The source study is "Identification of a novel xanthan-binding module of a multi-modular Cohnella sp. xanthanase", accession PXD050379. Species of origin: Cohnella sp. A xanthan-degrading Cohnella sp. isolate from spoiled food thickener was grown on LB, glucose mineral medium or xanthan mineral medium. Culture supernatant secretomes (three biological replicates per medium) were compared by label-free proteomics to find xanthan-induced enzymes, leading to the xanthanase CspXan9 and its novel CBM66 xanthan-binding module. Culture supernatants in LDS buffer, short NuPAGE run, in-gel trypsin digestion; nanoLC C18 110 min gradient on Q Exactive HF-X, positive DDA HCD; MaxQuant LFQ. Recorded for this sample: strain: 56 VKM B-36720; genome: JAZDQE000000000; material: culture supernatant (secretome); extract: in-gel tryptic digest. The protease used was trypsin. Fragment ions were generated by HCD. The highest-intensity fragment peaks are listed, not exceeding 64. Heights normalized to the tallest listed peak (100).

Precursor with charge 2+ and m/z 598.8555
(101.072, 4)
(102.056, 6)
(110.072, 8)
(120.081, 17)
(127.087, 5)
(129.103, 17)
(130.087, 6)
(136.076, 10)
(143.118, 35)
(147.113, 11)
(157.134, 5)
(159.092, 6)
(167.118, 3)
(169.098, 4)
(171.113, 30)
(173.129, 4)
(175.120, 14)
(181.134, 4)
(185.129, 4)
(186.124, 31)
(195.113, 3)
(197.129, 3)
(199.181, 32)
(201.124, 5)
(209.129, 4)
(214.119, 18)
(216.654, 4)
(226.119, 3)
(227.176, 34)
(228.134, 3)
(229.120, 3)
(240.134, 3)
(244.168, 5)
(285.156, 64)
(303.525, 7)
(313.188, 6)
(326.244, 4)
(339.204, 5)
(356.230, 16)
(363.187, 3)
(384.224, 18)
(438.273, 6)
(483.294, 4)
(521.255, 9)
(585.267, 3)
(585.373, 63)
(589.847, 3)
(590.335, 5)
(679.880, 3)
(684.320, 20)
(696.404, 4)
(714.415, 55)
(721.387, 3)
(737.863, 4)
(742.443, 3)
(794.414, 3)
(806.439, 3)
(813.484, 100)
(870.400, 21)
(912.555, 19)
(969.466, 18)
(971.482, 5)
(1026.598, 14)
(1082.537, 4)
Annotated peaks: 102.056: imm. E | 143.118: a2 | 171.113: b2 | 173.129: internal-SL-CO | 175.120: y1 | 186.124: internal-NV-CO | 199.181: internal-LI-CO | 201.124: internal-SL | 214.119: internal-NV | 227.176: internal-LI | 228.134: internal-IN | 229.120: internal-VE | 285.156: b3 | 313.188: internal-NVV | 356.230: a4 | 384.224: b4 | 483.294: b5 | 585.373: y5 | 589.847: prec-H2O^2+ | 696.404: y6-H2O | 714.415: y6 | 813.484: y7 | 912.555: y8 | 1026.598: y9
ID: GINVVEPSLIR (0.99)
PTMs: none
Formula: C53H93N15O16
Theoretical neutral mass: 1195.6925 Da
Precursor error: +3.3 ppm
Backbone bonds with an ion: 6 of 10
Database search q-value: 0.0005
Neutral mass: 1195.696 Da